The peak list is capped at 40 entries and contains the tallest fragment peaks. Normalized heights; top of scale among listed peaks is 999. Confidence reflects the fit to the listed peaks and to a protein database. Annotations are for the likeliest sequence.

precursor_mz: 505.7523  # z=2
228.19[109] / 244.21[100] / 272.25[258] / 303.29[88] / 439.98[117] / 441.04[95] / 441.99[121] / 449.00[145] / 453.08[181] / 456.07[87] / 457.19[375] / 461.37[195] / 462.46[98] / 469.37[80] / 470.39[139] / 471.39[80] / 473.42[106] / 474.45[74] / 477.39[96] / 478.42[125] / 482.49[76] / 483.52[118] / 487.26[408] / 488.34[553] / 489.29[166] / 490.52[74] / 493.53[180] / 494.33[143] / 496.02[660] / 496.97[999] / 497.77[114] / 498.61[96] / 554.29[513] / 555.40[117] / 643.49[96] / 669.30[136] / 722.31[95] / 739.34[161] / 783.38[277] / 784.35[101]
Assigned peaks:
- y2 +PR, 272.25
- y5 +PNA, 554.29
- y6 +D, 669.30
- y7 +N, 783.38
- b2 +LN, 228.19
- b7, 739.34
- b7-NH3, 722.31
- y4 or b4, 457.19
- prec-H2O(2+), 496.97
- y5 iso1, 555.40
- y7 iso1, 784.35
Putative IDs:
  LNNDPNAPR 0.99
PTMs: none | Calculated mass: 1009.4941 Da | Precursor error: -4.0 ppm | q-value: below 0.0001 | Neutral mass: 1009.490 Da

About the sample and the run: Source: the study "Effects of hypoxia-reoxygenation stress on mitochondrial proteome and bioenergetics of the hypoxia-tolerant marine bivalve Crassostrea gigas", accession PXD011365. Sample origin: Magallana gigas. Sample conditions: material: gill mitochondria; extract: phosphoprotein-enriched mitochondrial proteins. The sample was digested using trypsin. Expect fragment mass errors of up to 0.5 m/z.